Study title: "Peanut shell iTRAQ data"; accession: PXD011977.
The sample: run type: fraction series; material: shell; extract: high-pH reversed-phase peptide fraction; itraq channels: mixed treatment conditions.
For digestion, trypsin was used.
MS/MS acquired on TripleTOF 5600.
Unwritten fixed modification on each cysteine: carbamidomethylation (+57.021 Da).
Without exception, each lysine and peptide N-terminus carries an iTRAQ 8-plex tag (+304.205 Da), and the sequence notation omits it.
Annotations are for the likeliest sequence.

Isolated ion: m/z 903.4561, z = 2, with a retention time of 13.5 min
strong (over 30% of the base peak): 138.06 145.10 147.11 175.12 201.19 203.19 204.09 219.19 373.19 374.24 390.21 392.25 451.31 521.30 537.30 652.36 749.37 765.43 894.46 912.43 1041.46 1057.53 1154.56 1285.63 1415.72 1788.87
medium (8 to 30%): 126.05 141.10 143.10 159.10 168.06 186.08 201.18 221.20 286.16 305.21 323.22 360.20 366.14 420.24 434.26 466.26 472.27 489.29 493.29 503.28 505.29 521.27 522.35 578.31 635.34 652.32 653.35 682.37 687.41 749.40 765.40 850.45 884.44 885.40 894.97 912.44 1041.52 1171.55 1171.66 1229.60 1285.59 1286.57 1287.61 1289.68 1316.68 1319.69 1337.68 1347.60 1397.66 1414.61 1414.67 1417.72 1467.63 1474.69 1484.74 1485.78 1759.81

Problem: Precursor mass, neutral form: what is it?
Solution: 1804.898 Da, which is the difference m/z − 1.00728 multiplied by 2.

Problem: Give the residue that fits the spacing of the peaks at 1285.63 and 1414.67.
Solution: Between the peaks lies a gap of 129.04, matching glutamate (E), for which the residue mass is 129.04.

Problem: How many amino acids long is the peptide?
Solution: The peptide has 13 residues.

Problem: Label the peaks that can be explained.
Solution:
m/z 175.12: y1
m/z 286.16: y2-NH3
m/z 373.19: y3-NH3
m/z 390.21: y3
m/z 392.25: b1
m/z 489.29: y4
m/z 493.29: a2
m/z 503.28: b2-H2O
m/z 578.31: b3
m/z 635.34: b4
m/z 749.37: b5
m/z 765.43: y6
m/z 884.44: a6
m/z 894.46: y7
m/z 912.44: b6
m/z 1041.46: b7
m/z 1057.53: y8
m/z 1154.56: b8
m/z 1285.63: y11
m/z 1397.66: y12-NH3
m/z 1414.67: y12

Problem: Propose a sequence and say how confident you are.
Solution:
  SEGGNYELYVSQR - 0.99

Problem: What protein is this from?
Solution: TF-B3 domain-containing protein (Ahy_B06g086045, A0A444YWJ8), residues 278 to 290.

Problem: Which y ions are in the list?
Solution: y1, y3, y4, y6, y7, y8, y11 and y12.

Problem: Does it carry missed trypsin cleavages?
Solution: Zero missed sites.